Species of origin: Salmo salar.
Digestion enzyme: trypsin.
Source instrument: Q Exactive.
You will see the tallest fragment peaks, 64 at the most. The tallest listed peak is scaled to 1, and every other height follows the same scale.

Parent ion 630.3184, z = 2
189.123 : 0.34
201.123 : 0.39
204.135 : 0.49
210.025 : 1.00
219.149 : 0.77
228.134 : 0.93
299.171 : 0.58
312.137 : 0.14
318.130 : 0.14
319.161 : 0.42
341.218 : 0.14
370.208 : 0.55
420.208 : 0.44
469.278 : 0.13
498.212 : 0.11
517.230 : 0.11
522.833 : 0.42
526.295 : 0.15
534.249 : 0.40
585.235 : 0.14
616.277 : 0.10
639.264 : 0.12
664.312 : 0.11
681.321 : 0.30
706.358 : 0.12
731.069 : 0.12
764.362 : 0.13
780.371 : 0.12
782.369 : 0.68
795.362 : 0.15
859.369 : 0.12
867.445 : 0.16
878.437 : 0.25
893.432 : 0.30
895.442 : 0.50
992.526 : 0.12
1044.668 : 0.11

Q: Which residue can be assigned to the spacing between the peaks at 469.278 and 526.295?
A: The separation is 57.017, consistent with glycine (G) at residue mass 57.021.

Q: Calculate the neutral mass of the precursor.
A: 1258.622 Da, which is the difference m/z − 1.00728 multiplied by 2.

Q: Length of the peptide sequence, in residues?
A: Its length is 13 residues.

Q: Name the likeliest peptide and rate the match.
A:
* VQAAVGPMTESLG (prob. 99%)

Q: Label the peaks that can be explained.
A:
189.123: y2+
228.134: b2+
299.171: b3+
370.208: b4+
469.278: b5+
526.295: b6+
318.130: TES internal